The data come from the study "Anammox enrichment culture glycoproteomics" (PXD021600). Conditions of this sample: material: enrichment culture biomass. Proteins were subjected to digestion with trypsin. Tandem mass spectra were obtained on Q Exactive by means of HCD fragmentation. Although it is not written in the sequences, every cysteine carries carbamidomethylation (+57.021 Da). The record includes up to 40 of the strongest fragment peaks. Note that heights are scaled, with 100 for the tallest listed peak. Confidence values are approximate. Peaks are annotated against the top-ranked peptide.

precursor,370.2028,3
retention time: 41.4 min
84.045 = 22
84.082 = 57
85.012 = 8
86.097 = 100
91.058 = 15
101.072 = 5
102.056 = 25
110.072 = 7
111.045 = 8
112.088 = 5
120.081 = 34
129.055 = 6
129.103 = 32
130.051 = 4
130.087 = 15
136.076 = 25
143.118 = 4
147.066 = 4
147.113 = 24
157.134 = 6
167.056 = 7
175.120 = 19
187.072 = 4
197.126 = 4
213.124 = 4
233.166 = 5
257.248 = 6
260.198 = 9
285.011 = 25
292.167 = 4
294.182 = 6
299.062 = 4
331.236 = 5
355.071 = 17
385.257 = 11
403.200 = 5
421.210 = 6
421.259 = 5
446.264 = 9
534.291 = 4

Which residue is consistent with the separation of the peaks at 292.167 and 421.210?
The separation is 129.043, consistent with glutamate (E) at residue mass 129.043.

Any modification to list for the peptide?
No, nothing to report.

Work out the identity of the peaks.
[(147.11, "y1 +K"), (260.20, "y2 +L"), (331.24, "y3 +A"), (446.26, "y4 +D"), (292.17, "b2 +KY"), (421.21, "b3 +E"), (534.29, "b4 +L"), (129.10, "y1-H2O"), (130.09, "y1-NH3"), (403.20, "b3-H2O"), (84.05, "imm(E-H2O)"), (84.08, "imm(K-NH3)"), (86.10, "imm(L/I)"), (102.06, "imm(E)"), (136.08, "imm(Y)")]

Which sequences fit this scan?
KYELEDALK (prob. 0.99)

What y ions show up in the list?
y1, y2, y3 and y4.

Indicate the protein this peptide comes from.
Large ribosomal subunit protein uL1 (rplA, Q1Q131, Kuenenia stuttgartiensis), residues 20 to 28.

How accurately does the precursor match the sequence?
The calculated m/z comes out at 370.2010, for an error of +4.8 ppm.

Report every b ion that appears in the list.
b2, b3 and b4.